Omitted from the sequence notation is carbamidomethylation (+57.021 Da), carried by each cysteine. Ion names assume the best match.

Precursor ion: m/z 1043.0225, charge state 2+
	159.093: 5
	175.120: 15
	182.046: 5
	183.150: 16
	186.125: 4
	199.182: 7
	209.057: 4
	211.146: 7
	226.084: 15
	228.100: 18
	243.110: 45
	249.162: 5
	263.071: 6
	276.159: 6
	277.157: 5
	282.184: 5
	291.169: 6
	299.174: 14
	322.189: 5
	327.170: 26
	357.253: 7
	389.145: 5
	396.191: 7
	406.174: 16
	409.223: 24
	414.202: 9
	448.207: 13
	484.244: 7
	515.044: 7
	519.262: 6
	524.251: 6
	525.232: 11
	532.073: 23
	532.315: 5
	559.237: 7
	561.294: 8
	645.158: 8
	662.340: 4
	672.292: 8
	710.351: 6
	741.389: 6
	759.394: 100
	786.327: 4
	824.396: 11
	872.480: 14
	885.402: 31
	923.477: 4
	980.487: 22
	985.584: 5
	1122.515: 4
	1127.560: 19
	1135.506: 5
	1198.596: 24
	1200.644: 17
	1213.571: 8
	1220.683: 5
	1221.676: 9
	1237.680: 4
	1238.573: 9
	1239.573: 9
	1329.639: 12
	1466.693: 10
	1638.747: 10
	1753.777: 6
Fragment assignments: 276.159: y2 +EK | 448.207: y4 +GD | 561.294: y5 +L | 662.340: y6 +T | 759.394: y7 +P | 872.480: y8 +I | 228.100: b2 +[Acetyl]-AN | 327.170: b3 +V | 414.202: b4 +S | 672.292: b6 +EE | 786.327: b7 +N | 885.402: b8 +V | 1213.571: b11 +SQL | 741.389: y7-H2O | 396.191: b4-H2O | 525.232: b5-H2O | 299.174: a3 | 183.150: int IP-CO | 211.146: int IP | 484.244: int PTLGD
Sequences that fit:
#1 [Acetyl]-ANVSEENVSQLIPTLGDEK [99%]
Mods: acetylation on the N-terminus; Chemical formula: C88H145N23O35; Theoretical neutral mass: 2084.0273 Da; Mass error: +1.5 ppm; Cleavages seen: 12 of 18; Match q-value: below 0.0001; Organism: Bombyx mori; Precursor neutral mass: 2084.030 Da; Order not shown by the fragments: A1-N2, S9-L11, G16-D17, E18-K19

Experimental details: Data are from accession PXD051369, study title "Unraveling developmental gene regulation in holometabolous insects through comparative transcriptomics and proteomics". Origin (species): Bombyx mori. Peptides were produced with trypsin as the protease. Mass spectrometer: Orbitrap Exploris 480. Fragmentation method: HCD.